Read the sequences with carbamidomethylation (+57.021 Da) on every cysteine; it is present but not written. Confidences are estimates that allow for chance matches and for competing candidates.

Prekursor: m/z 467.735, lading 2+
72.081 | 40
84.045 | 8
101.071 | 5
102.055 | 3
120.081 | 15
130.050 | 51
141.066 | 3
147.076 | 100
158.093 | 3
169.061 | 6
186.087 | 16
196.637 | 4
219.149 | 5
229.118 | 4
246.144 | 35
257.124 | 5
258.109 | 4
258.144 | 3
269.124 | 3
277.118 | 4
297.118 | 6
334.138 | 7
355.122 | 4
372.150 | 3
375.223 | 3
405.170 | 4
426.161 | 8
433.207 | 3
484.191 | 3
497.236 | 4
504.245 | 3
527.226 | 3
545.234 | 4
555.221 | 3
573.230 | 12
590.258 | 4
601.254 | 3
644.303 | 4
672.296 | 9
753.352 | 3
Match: ANAGEFVVQ
Estimated confidence: 0.98
Modified residues: none; Elemental formula: C41H63N11O14; Backbone bonds with an ion: 5 of 8; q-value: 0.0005; Stretches of unproven order: A1-N2, G4-F6
Peak labels: y1 (147.076) | y1-NH3 (130.050) | imm. V (72.081) | y2 (246.144) | b2 (186.087) | imm. F (120.081) | b6-NH3 (573.230) | b7-NH3 (672.296) | imm. E-H2O (84.045) | b5-NH3 (426.161) | int(GEF) (334.138) | b2-NH3 (169.061) | b4-NH3 (297.118) | b3 (257.124) | imm. Q (101.071) | y2-NH3 (229.118) | b6 (590.258) | int(AGE) (258.109) | int(EF) (277.118) | int(GEFV) (433.207) | int(NAGE) (372.150) | a2 (158.093) | imm. E (102.055)

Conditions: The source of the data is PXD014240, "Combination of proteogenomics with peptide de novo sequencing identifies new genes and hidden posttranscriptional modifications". Source species: Sordaria macrospora. The sample: strain: R19027 (wild type); genotype: wild type; genome: PRJNA391581; material: mycelium; time: 7 days; medium: BMM liquid medium; method: trypsin digestion, pH 8. Peptides were produced with trypsin as the protease.